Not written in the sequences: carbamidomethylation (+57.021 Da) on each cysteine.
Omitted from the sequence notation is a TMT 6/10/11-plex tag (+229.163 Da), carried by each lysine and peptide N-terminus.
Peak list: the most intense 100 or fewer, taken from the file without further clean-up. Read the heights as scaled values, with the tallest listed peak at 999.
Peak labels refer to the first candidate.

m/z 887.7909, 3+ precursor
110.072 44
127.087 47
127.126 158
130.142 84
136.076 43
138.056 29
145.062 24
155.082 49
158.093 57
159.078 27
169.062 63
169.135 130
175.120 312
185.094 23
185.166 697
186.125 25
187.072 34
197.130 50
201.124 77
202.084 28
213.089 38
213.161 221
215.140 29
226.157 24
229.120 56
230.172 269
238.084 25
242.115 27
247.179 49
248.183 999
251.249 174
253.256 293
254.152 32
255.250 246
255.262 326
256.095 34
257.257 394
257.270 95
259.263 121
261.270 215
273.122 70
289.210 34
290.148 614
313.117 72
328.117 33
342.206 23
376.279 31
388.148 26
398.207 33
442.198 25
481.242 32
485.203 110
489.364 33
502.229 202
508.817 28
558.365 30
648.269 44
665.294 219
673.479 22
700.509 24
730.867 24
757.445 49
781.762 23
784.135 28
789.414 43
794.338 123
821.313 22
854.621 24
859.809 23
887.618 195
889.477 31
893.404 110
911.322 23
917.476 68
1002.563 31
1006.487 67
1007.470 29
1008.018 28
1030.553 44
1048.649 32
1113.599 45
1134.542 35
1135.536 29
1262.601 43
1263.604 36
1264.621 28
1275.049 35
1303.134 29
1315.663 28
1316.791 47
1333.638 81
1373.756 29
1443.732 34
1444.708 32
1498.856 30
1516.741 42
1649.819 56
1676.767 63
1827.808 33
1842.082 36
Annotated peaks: 175.120 is y1 +R, 290.148 is y2 +D, 502.229 is y4 +PD, 665.294 is y5 +Y, 794.338 is y6 +E, 893.404 is y7 +V, 1006.487 is y8 +L, 1134.542 is y9 +Q, 1262.601 is y10 +Q, 1333.638 is y11 +A, 158.093 is y1-NH3, 273.122 is y2-NH3, 388.148 is y3-NH3, 485.203 is y4-NH3, 648.269 is y5-NH3, 1516.741 is y13-NH3, 1676.767 is y14-NH3, 202.084 is int GSG, 242.115 is int SGP, 254.152 is int GPV, 328.117 is int PDD, 342.206 is int LVE, 136.076 is imm Y, 230.172 is cleaved tag, 127.126 is reporter, 130.142 is reporter, 1135.536 is y9 iso1, 1263.604 is y10 iso1
ID: LVEGSGPVCLSAQQLVEYPDDR - 0.90
Modifications: only the fixed ones
Formula: C112[13C]4H186N29[15N]O39S
Theoretical neutral mass: 2660.3319 Da
Error: +7.1 ppm
Bond coverage: 10 of 21
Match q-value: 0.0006
Species: Mytilus galloprovincialis
Observed mass: 2660.351 Da
Stretches of unproven order: L1-S11, P19-D20

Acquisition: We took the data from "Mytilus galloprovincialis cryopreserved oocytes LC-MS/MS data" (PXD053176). The sample was taken from Mytilus galloprovincialis. The sample: material: oocytes; multiplexed conditions: seawater control, DMSO 1.5 M, ethylene glycol 1.5 M, each cryoprotectant with flash freezing or monitored slow freezing; fraction: 8. Proteins were proteolysed with trypsin. Acquisition was done on LTQ Orbitrap Elite.